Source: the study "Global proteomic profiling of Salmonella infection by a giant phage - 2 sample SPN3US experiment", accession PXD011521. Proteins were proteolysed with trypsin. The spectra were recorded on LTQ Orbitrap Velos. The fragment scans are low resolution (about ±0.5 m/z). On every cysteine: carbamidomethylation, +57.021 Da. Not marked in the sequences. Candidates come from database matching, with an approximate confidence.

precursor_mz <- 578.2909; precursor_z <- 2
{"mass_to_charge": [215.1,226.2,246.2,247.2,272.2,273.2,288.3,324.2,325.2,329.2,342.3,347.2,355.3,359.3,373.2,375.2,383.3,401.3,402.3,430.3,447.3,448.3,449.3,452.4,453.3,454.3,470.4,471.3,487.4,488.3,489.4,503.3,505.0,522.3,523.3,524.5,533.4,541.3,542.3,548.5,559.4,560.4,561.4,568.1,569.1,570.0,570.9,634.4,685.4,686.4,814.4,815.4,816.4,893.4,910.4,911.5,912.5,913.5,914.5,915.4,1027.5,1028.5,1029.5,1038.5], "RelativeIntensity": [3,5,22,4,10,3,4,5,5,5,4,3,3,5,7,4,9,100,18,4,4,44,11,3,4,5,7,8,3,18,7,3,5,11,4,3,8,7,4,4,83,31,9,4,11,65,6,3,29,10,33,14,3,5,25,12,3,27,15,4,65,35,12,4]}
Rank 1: KNVEYFEAR
Posterior probability: 0.99
Modifications: none
Intensity explained: 45%
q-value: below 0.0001
Residues the ladder does not order: A8-R9
Fragment matches: y8 at 1027.5; y7-18^2+ at 448.3; y8 13C at 1028.5; y6 at 814.4; y5 at 685.4; y7 at 913.5; b7 at 910.4; y2 at 246.2; y7 13C at 914.5; y6 13C at 815.4; b7 13C at 911.5; y4 at 522.3; precursor-18^2+ at 569.1; y5 13C at 686.4; b4 at 471.3; b7-17 at 893.4; b3-18 at 324.2; b4-17 at 454.3; b2-17 at 226.2; y4 13C at 523.3; b4-18 at 453.3; b3 at 342.3; y3 at 375.2; a2 at 215.1; b5 at 634.4